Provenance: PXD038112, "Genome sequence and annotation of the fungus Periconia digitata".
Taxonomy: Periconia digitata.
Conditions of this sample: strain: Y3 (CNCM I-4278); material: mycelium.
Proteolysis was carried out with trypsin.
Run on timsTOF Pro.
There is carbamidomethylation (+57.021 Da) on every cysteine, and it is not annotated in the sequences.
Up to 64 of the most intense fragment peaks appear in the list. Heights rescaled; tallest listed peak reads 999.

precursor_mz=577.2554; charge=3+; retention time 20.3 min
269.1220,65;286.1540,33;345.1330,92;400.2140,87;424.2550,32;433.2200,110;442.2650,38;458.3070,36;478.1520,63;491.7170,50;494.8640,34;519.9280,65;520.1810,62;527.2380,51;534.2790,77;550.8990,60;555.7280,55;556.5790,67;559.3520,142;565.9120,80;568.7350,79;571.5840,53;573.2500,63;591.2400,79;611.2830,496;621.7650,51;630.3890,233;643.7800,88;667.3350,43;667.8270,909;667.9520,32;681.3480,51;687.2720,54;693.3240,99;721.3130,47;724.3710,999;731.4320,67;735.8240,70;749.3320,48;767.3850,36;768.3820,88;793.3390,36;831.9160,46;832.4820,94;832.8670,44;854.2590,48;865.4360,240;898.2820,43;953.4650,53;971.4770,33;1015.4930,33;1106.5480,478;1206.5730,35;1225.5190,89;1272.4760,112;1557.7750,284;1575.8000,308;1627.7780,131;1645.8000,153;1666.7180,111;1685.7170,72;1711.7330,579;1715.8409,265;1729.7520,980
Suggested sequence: TNEVAGDGTTTATVLAR with an iron(III) ion in place of three protons (+52.911 Da); the site is not settled 40% / anything else 60%
Measured neutral mass: 1728.744 Da
Matched peaks:
269.1220,65 "?";286.1540,33 "?";345.1330,92 "?";400.2140,87 "?";424.2550,32 "?";433.2200,110 "?";442.2650,38 "?";458.3070,36 "y4";478.1520,63 "?";491.7170,50 "?";494.8640,34 "?";519.9280,65 "?";520.1810,62 "?";527.2380,51 "?";534.2790,77 "?";550.8990,60 "?";555.7280,55 "?";556.5790,67 "?";559.3520,142 "y5";565.9120,80 "?";568.7350,79 "?";571.5840,53 "precursor-NH3 3+";573.2500,63 "?";591.2400,79 "?";611.2830,496 "?";621.7650,51 "?";630.3890,233 "y6";643.7800,88 "y13 2+";667.3350,43 "?";667.8270,909 "?";667.9520,32 "?";681.3480,51 "?";687.2720,54 "?";693.3240,99 "y14 2+";721.3130,47 "?";724.3710,999 "?";731.4320,67 "y7";735.8240,70 "?";749.3320,48 "y15-NH3 2+";767.3850,36 "?";768.3820,88 "?";793.3390,36 "?";831.9160,46 "?";832.4820,94 "y8";832.8670,44 "?";854.2590,48 "?";865.4360,240 "?";898.2820,43 "b9";953.4650,53 "?";971.4770,33 "?";1015.4930,33 "?";1106.5480,478 "?";1206.5730,35 "?";1225.5190,89 "?";1272.4760,112 "b13";1557.7750,284 "?";1575.8000,308 "?";1627.7780,131 "?";1645.8000,153 "?";1666.7180,111 "?";1685.7170,72 "?";1711.7330,579 "?";1715.8409,265 "?";1729.7520,980 "precursor"